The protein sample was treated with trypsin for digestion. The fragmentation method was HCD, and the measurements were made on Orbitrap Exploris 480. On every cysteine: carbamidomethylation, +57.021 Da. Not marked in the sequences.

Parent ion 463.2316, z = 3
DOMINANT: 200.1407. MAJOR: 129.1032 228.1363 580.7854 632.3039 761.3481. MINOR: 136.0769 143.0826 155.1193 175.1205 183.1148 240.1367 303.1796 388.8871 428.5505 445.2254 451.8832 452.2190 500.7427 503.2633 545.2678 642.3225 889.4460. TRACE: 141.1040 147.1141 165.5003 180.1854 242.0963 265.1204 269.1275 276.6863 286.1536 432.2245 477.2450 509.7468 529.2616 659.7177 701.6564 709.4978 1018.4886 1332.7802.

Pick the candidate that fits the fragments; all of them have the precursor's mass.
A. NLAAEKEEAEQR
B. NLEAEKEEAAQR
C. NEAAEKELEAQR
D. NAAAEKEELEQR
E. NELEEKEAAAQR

Candidate A.

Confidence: confident, 99%
Peak identities:
ion	m/z
int AA	143.0826
y1	175.1205
a2	200.1407
b2	228.1363
y2-NH3	286.1536
y2	303.1796
y3	432.2245
y7 2+	445.2254
y8-H2O 2+	500.7427
y4	503.2633
y8 2+	509.7468
y9 2+	545.2678
y10 2+	580.7854
y5	632.3039
y6	761.3481
y7	889.4460
y8	1018.4886